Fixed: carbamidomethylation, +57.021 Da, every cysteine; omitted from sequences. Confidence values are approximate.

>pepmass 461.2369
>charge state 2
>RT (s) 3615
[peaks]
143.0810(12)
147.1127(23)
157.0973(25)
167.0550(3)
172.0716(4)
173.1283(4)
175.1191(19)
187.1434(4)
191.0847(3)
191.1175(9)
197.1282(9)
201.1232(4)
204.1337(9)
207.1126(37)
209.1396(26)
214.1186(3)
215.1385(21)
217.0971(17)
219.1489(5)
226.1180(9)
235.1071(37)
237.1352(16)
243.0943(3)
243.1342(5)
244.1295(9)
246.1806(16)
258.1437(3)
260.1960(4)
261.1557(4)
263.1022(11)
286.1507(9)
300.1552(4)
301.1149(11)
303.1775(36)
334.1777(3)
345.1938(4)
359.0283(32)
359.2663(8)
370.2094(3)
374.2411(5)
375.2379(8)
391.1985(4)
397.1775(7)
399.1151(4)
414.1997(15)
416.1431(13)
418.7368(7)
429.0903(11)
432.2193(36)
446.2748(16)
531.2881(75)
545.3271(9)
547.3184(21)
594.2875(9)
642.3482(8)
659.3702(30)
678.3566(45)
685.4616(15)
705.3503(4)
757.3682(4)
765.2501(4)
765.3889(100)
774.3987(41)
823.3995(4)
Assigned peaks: 774.3987 (y7) | 235.1071 (a2) | 659.3702 (y6) | 147.1127 (y1) | 246.1806 (y2) | 263.1022 (b2) | 545.3271 (y5) | 359.2663 (y3) | 642.3482 (y6-NH3) | 757.3682 (y7-NH3)
Proposed peptide: FDNGELVK (confidence 0.99)
Molecular formula: C41H64N10O14; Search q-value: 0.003; From protein: Uncharacterized protein (Bd2534, Q6MK76); Protein's organism: Bdellovibrio bacteriovorus

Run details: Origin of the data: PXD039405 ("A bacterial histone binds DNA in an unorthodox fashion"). Conditions of this sample: organism: Bdellovibrio bacteriovorus; material: cells; extract: whole cell extract; method: Q Exactive, HCD, 120 min gradient. Protein cleavage by trypsin. Fragmentation | HCD.